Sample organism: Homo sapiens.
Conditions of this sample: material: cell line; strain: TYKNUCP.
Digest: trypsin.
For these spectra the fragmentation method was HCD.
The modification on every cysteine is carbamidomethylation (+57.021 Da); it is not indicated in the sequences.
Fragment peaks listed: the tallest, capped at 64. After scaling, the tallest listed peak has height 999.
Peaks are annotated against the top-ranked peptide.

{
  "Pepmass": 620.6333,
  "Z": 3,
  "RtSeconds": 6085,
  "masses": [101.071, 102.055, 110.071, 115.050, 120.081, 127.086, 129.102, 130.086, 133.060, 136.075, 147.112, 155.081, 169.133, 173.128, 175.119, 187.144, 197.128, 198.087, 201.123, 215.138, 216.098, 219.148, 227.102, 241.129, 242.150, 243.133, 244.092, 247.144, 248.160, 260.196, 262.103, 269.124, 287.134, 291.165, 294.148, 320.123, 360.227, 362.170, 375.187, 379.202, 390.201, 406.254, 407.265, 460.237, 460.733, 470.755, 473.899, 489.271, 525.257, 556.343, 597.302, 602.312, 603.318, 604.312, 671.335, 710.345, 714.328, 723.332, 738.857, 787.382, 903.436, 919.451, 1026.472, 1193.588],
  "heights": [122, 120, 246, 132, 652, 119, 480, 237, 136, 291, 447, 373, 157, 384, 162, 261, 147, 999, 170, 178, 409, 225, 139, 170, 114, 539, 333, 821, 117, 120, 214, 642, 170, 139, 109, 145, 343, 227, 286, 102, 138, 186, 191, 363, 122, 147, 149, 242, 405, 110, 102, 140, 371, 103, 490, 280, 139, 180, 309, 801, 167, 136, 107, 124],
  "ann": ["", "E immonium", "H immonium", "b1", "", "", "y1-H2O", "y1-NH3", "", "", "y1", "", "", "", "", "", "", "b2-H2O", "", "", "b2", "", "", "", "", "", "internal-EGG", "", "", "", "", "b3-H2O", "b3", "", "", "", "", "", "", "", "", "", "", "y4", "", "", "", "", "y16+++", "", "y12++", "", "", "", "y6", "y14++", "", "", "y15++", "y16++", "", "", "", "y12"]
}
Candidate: [Carbamyl]-ATAPGPEGGGTLHPNPTDK [firm]
PTMs: carbamylation on the N-terminus; Error: -1.5 ppm; Bonds covered: 9 of 18; Source protein: Breast cancer anti-estrogen resistance protein 1 (BCAR1, P56945); Taxon: Homo sapiens; Precursor neutral mass: 1858.878 Da; Order not fixed by the main ion series: P6-E7, G8-H13, P14-N15, P16-D18